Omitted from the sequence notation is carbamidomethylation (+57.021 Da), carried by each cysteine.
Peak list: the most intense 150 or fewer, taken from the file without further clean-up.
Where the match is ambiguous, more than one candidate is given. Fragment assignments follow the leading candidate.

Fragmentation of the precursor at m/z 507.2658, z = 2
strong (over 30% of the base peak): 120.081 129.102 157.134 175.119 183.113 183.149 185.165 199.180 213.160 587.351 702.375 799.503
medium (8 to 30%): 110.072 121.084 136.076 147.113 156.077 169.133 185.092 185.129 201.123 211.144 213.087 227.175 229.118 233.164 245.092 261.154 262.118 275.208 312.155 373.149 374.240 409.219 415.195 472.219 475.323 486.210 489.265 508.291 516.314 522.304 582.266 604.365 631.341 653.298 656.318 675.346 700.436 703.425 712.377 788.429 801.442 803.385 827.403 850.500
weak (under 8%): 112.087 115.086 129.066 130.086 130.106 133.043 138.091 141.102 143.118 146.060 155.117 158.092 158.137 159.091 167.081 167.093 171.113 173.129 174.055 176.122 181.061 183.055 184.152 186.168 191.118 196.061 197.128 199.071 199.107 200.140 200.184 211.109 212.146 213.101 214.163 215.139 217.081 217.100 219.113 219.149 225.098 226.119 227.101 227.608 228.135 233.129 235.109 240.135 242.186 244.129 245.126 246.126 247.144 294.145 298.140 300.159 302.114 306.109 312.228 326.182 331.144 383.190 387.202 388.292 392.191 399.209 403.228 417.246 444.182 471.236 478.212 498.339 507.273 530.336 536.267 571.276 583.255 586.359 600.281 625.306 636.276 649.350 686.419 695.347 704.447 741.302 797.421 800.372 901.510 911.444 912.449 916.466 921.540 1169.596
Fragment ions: 175.119 (y1); 403.228 (y3); 516.314 (y4); 631.341 (y5); 702.375 (y6); 801.442 (y7); 213.087 (b2); 312.155 (b3); 383.190 (b4); 158.092 (y1-NH3); 294.145 (b3-H2O); 185.092 (a2); 112.087 (R-NH3 immonium); 176.122 (y1+i)
Best match: DPVADLLDR [0.90]
Molecular formula: C43H72N12O16; Monoisotopic mass: 1012.5189 Da; Error: -1.9 ppm; Cleavages seen: 6 of 8; Residues the ladder does not order: D1-P2, L7-D8

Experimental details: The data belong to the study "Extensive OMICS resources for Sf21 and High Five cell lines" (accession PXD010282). Organisms in this study: Spodoptera frugiperda and Trichoplusia ni. Experimental condition: strain: Sf21; material: cells; extract: tryptic peptides, high pH reversed-phase prefractionated; method: MaxQuant Andromeda peak list, HCD FTMS. Digestion protease: trypsin. Peaks come from MaxQuant's processed lists, in which most multiply charged fragments are given as 1+.